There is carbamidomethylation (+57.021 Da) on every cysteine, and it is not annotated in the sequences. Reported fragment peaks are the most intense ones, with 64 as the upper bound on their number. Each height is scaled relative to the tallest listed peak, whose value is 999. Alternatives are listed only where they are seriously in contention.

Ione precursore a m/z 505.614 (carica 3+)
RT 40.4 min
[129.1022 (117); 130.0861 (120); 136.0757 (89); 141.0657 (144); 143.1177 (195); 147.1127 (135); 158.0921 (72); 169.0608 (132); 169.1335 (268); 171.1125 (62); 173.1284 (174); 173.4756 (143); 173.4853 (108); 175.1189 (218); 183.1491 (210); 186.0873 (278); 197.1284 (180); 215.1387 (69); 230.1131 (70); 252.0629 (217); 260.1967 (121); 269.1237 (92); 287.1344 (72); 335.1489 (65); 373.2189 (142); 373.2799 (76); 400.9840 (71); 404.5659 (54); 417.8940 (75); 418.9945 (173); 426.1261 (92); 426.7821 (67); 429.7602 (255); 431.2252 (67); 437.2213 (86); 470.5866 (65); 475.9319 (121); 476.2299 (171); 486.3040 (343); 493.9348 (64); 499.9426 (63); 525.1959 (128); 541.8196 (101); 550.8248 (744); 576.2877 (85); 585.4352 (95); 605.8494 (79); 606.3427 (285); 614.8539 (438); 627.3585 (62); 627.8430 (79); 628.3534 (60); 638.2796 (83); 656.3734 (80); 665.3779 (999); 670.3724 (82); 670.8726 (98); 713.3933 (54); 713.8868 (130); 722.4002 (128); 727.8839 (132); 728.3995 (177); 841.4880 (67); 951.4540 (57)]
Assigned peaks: 175.1189 y1; 373.2189 y6++; 429.7602 y7++; 486.3040 y8++; 550.8248 y9++; 614.8539 y10++; 665.3779 y11++; 722.4002 y12++; 186.0873 b2; 287.1344 b3; 606.3427 b11++; 627.3585 y5-NH3; 728.3995 y6-NH3; 841.4880 y7-NH3; 541.8196 y9-H2O++; 605.8494 y10-H2O++; 656.3734 y11-H2O++; 713.3933 y12-H2O++; 713.8868 y12-NH3++; 169.0608 b2-NH3; 269.1237 b3-H2O; 158.0921 a2; 499.9426 precursor-NH3+++; 197.1284 internal-LT-H2O; 215.1387 internal-LT; 230.1131 internal-TQ
Best hit: ANTQELLTALRER
Probability: 99%
Other candidates: none
Modified residues: none
Formula: C63H111N21O22
Theoretical neutral mass: 1513.8213 Da
Cleavages seen: 9 of 12
From protein: Nitroreductase family protein (K1I37_12845, T0C9E0)
Taxon: Alicyclobacillus acidoterrestris
Observed mass: 1513.820 Da
Order taken from the database: T8-R11

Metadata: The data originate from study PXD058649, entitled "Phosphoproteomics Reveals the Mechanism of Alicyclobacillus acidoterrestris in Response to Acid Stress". Derived from Alicyclobacillus acidoterrestris. For digestion, trypsin was used. The peptide ions were fragmented by HCD; the mass spectrometer was Q Exactive HF.